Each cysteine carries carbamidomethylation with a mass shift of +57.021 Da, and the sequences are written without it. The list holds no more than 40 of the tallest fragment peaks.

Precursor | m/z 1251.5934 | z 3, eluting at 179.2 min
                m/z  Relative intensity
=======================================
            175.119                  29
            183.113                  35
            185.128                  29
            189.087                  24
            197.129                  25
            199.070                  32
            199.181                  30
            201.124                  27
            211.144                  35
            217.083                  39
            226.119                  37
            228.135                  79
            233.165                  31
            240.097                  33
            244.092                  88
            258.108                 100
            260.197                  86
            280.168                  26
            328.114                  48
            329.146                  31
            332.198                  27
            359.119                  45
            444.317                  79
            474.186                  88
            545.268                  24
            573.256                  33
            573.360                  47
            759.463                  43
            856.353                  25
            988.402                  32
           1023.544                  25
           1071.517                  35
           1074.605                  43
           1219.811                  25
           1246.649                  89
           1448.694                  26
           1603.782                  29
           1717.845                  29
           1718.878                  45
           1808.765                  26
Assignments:
mz,ion
260.197,y2
444.317,y4
573.360,y5
759.463,y7
1074.605,y10
1246.649,y12
1603.782,y15
1717.845,y16
217.083,b2
474.186,b4
573.256,b5
988.402,b8
199.070,b2-H2O
328.114,b3-H2O
189.087,a2
183.113,internal SL-H2O
185.128,internal AL
201.124,internal SL
228.135,internal QV
240.097,internal EQ-H2O
244.092,internal NE
258.108,internal EQ
329.146,internal VDN
332.198,internal AFL
359.119,internal NED
Possible identities: {"DTEQVDNWMSKQEAFLLNEDLGDSLDSVEALLK": "highly likely"}
Formula: C162H254N40O60S; Mass error: -5.1 ppm; Matched intensity: 73%; Backbone bonds with an ion: 12 of 32; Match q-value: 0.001; Precursor neutral mass: 3751.758 Da

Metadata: Taxonomy: Felis catus. Sample conditions: material: brain tissue; health: healthy. Proteins were digested with trypsin. Fragment spectra were generated by HCD and measured on Q Exactive HF.